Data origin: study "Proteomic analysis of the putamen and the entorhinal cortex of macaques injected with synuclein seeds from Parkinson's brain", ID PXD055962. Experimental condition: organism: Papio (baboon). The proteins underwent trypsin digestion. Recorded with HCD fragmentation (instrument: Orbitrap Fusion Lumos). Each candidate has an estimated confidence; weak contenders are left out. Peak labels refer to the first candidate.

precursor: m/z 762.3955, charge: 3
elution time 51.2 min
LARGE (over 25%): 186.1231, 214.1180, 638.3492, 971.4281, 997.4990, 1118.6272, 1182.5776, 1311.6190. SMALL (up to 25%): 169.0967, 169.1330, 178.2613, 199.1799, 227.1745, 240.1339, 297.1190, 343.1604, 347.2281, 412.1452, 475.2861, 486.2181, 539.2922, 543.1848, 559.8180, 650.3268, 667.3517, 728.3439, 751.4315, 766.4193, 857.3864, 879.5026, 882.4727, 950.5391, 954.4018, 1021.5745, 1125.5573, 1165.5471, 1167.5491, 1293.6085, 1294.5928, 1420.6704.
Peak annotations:
mz,ion
539.2922,y5
667.3517,y6 +Q
766.4193,y7 +V
879.5026,y8 +L
950.5391,y9 +A
1021.5745,y10 +A
1118.6272,y11 +P
559.8180,y11²⁺
227.1745,b2 +IL
728.3439,b6
857.3864,b7 +E
971.4281,b8 +N
1167.5491,b10 +PV
186.1231,y2-H2O
650.3268,y6-NH3
954.4018,b8-NH3
199.1799,a2
240.1339,int PAA
486.2181,int LEDQ
ID: ILEDQEENPVPAALVQPHTGK
P(correct): 99%
PTMs: none
Monoisotopic mass: 2284.1699 Da
Bond coverage: 11 of 20
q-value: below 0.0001
Protein: 6-phosphogluconolactonase (PGLS, A0A0A0MVM5)
Residues: 253-273
Probably co-isolated: NVEGQDMLYQSLK, charge 2, m/z 762.87; its peaks: b2 214.1180, b3 343.1604, y3 347.2281, y4 475.2861, y5 638.3492, y6 751.4315, y7 882.4727, y8 997.4990, y9 1125.5573, y10 1182.5776, y11 1311.6190